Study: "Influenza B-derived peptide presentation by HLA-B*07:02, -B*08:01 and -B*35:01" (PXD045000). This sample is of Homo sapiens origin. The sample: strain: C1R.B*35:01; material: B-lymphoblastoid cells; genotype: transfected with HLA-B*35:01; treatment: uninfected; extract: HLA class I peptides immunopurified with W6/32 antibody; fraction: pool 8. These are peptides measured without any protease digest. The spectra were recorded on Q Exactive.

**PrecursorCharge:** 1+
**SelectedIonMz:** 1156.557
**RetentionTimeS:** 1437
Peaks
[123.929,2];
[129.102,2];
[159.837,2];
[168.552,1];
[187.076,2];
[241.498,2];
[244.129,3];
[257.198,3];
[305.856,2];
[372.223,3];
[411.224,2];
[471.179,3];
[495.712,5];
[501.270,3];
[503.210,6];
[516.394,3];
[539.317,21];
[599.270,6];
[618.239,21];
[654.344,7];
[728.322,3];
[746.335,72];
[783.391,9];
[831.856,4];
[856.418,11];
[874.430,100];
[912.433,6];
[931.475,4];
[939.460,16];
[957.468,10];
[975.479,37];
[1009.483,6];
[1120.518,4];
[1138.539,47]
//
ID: FPEEDKKTY (99%)
Modified residues: none
Molecular formula: C53H77N11O18
Calculated monoisotopic mass: 1155.5448 Da
Explained intensity: 87%
Backbone bonds with an ion: 8 of 8
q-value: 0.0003
Taxon: Homo sapiens
Observed mass: 1155.550 Da
Peak assignments:
411.22: y3
539.32: y4
654.34: y5
783.39: y6
912.43: y7
1009.48: y8
503.21: b4
618.24: b5
746.34: b6
874.43: b7
975.48: b8
728.32: b6-H2O
856.42: b7-H2O
957.47: b8-H2O
1138.54: precursor-H2O
244.13: int(DK)
257.20: int(KK)
372.22: int(DKK)
599.27: int(PEEDK)